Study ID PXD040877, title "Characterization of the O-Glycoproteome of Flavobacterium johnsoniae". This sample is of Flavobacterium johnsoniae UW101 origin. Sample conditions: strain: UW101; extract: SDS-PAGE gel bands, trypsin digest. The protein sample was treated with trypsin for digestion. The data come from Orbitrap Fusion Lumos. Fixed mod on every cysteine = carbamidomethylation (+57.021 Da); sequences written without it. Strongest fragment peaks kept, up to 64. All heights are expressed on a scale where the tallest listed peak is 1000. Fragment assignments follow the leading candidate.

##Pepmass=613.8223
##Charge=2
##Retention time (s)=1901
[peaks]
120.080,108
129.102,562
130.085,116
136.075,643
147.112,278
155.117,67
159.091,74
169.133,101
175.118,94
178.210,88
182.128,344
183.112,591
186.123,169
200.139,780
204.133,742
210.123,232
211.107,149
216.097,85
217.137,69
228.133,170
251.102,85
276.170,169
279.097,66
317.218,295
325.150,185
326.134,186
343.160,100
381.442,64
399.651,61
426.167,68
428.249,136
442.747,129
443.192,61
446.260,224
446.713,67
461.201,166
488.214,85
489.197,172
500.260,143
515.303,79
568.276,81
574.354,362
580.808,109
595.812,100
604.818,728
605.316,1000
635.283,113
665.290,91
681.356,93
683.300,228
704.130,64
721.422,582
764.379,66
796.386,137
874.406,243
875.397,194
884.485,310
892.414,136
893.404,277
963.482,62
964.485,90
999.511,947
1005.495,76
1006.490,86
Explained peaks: imm F at 120.080, y1-H2O at 129.102, y1-NH3 at 130.085, imm Y at 136.075, y1 at 147.112, y2-H2O at 186.123, a2 at 200.139, y2 at 204.133, b2-H2O at 210.123, b2-NH3 at 211.107, b2 at 228.133, internal DY-CO at 251.102, internal FK at 276.170, internal DY at 279.097, y3 at 317.218, b3-H2O at 325.150, b3-NH3 at 326.134, b3 at 343.160, internal DYF at 426.167, y4-H2O at 428.249, y7^2 at 442.747, y4 at 446.260, b7-H2O^2 at 446.713, b4-H2O at 488.214, b4-NH3 at 489.197, y8^2 at 500.260, internal YFKE at 568.276, y5 at 574.354, precursor-H2O^2 at 604.818, precursor-NH3^2 at 605.316, b5-H2O at 635.283, y6 at 721.422, y7 at 884.485, b7-H2O at 892.414, b7-NH3 at 893.404, y8 at 999.511, b8-H2O at 1005.495, b8-NH3 at 1006.490
Proposed sequence: QVDYFKEIGK
Assignment confidence: 99%
Other contenders: -
Mods: none
Chemical formula: C57H87N13O17
Theoretical neutral mass: 1225.6343 Da
Share of listed intensity explained: 76%
Cleavages seen: 8 of 9
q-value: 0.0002
Protein: UvrABC system protein B (uvrB, A5FHX1)
Residues: 268-277
Organism: Flavobacterium johnsoniae
Measured neutral mass: 1225.630 Da
Residues whose order the peaks leave open: Q1-V2